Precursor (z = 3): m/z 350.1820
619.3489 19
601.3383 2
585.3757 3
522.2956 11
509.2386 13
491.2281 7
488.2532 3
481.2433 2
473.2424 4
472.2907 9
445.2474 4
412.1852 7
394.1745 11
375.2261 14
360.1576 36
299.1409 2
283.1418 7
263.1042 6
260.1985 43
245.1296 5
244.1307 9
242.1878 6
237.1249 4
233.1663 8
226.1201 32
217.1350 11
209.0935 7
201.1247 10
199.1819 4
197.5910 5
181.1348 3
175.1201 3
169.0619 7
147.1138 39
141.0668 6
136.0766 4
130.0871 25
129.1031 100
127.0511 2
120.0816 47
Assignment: EGDKPFDLK
Est. probability: 99%
PTMs: none; Elemental formula: C47H73N11O16; Intensity explained: 75%; Cleavages seen: 5 of 8; Order not fixed by the main ion series: E1-K4
Peak assignments:
120.0816 → Imm-F
129.1031 → y1-H2O+
130.0871 → y1-NH3+
147.1138 → y1+
169.0619 → b2-H2O+
217.1350 → internal PF-CO
242.1878 → y2-H2O+
244.1307 → internal DK
245.1296 → internal PF
260.1985 → y2+
263.1042 → internal FD
360.1576 → internal PFD
375.2261 → y3+
412.1852 → b4-H2O+
473.2424 → internal PFDL
488.2532 → internal DKPF
509.2386 → b5-H2O+
522.2956 → y4+
601.3383 → y5-H2O+
619.3489 → y5+

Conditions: Organism of origin: Candidatus Kuenenia stuttgartensis. Experimental condition: run type: fraction series; strain: CSTR1; material: cell extract; extract: size exclusion fraction F3 (0.5 mL); fraction: F3. Enzyme: trypsin. How were the spectra acquired? On Orbitrap Fusion, using HCD.